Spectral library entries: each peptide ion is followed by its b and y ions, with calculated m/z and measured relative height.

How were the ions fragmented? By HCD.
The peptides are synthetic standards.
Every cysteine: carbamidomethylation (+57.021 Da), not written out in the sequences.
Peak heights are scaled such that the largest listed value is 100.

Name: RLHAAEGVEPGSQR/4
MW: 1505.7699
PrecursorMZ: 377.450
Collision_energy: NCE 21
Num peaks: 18
175.119 3 y1
239.648 3 b4^2
272.646 66 y5^2
275.166 7 b5^2
303.178 4 y2
339.688 7 b6^2
368.198 100 b7^2
390.210 12 y3
407.251 4 b3
417.733 30 b8^2
447.231 33 y4
478.288 3 b4
482.254 25 b9^2
544.284 59 y5
549.326 3 b5
678.368 3 b6
735.390 31 b7
834.458 6 b8

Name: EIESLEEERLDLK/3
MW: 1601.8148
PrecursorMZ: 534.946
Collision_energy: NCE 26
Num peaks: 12
147.113 6 y1
243.134 8 b2
260.197 40 y2
387.229 4 y6^2
451.751 13 y7^2
516.272 42 y8^2
572.814 34 y9^2
616.330 100 y10^2
680.851 95 y11^2
737.393 3 y12^2
902.494 2 y7
1031.537 2 y8

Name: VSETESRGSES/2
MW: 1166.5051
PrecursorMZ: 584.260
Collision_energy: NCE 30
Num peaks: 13
106.050 8 y1
187.108 45 b2
235.092 6 y2
426.688 6 y8^2
531.739 9 b10^2
534.726 6 y10^2
535.247 5 y5
622.279 43 y6
751.322 34 y7
852.369 100 y8
933.427 11 b9
981.412 87 y9
1068.444 77 y10